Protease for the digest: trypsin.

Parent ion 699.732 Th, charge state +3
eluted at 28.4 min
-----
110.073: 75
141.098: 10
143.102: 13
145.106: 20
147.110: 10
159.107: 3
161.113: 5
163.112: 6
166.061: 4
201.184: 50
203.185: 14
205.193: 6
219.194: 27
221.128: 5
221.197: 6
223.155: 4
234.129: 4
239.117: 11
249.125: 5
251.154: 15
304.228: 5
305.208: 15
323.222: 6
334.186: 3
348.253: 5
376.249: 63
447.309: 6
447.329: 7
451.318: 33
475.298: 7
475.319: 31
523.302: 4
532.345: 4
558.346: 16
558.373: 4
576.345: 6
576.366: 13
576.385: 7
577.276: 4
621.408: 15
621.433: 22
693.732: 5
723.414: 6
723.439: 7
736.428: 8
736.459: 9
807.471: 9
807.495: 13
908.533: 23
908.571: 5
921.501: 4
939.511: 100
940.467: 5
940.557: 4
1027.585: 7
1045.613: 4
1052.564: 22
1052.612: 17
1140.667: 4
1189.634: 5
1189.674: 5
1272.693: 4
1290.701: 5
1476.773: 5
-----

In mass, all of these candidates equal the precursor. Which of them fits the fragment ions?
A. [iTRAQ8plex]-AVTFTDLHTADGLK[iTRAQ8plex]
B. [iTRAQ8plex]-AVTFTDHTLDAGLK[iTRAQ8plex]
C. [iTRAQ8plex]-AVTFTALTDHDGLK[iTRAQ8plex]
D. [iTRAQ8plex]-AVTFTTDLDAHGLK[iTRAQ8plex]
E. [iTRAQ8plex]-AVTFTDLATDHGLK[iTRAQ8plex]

A, which is [iTRAQ8plex]-AVTFTDLHTADGLK[iTRAQ8plex]. Matching b and y ions: 16 for A, 10 for B, 8 for C, 7 for D and 11 for E.

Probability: 99%
Peak annotations: b6 = 939.51, immonium H = 110.07, b1 = 376.25, y1 = 451.32, b2 = 475.32, y6 = 908.53, y3 = 621.43, b7 = 1052.61, b3-H2O = 558.35, y5 = 807.50, b3 = 576.37, internal HT = 239.12, y4 = 736.46, y7-H2O = 1027.59, b4 = 723.44, a2 = 447.33, b8 = 1189.63, internal TF-CO = 221.13, internal TF = 249.13, a1 = 348.25, p-H2O^3 = 693.73, b9 = 1290.70, b11 = 1476.77, y8-H2O = 1140.67, y7 = 1045.61, b9-H2O = 1272.69, b6-H2O = 921.50, y7^2 = 523.30